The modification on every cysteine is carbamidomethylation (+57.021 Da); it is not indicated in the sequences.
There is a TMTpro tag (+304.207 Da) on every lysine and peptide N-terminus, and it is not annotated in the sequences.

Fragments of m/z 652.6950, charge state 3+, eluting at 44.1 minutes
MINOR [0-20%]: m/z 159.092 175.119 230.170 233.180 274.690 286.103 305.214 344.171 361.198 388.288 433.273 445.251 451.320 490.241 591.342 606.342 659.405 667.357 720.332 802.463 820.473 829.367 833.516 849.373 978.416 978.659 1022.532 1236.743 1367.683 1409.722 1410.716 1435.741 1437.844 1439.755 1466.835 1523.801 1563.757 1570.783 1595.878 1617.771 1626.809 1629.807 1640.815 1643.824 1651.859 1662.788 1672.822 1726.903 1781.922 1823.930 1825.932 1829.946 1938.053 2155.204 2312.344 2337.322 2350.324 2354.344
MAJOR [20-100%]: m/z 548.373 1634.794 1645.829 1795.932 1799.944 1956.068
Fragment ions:
* 1956.068 = parent
* 361.198 = y2
* 1595.878 = b8
* 175.119 = y1
* 720.332 = y5
* 433.273 = b1
* 1466.835 = b7
* 1523.801 = y9
* 849.373 = y6
* 1236.743 = b5
* 305.214 = intact tag
* 490.241 = y3
* 159.092 = Imm-W
* 978.416 = y7
* 978.659 = b3
* 344.171 = y2-NH3
* 1410.716 = y8
Assignment: QIKEETEEWR
Est. probability: 99%
Chemical formula: C74[13C]14H140N18[15N]4O27; Calculated monoisotopic mass: 1955.0609 Da; Backbone bonds with an ion: 8 of 9; Protein match: Sperm antigen with calponin homology and coiled-coil domains 1 (Specc1, A0A0G2K5D7); Position in protein: 713-722; Protein's organism: Rattus norvegicus

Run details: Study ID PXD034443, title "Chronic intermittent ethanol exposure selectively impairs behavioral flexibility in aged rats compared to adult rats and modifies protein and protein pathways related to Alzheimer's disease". Taxon: Rattus norvegicus. Recorded for this sample: material: hippocampus; time: young adult (8 weeks old at start); tmt mix: ethanol gavage and water gavage rats; fraction: 20. The protease here was trypsin. Data acquired on Q Exactive HF.